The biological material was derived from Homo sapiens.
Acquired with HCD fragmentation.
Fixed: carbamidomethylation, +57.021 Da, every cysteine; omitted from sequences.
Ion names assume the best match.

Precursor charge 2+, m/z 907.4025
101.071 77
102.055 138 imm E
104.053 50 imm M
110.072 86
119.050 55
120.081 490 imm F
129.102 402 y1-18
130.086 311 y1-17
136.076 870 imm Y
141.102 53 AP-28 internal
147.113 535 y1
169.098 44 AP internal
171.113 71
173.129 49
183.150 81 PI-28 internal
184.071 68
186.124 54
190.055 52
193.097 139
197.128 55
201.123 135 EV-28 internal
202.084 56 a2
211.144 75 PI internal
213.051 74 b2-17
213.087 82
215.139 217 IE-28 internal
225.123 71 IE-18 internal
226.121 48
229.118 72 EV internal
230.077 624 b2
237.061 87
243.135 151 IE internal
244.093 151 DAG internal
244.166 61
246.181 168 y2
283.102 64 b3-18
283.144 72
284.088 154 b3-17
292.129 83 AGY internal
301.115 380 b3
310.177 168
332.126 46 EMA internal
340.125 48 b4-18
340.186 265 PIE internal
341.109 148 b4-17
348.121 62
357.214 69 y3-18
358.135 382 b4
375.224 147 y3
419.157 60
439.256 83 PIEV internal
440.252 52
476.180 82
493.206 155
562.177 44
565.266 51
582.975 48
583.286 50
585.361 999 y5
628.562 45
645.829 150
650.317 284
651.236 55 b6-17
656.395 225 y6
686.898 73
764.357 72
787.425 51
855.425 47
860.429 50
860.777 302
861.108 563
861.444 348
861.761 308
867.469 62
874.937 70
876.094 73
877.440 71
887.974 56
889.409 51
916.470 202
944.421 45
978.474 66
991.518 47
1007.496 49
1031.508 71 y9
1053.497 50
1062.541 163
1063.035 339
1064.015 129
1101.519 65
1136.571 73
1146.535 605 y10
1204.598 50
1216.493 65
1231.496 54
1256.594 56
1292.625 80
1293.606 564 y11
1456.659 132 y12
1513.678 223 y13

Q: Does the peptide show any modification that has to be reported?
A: Yes, the peptide is modified: deamidation on N7.

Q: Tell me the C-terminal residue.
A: Lysine, K.

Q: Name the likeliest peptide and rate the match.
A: NDAGYFN(+0.98)DEMAPIEVK
ID confidence: 99%
Competing matches: none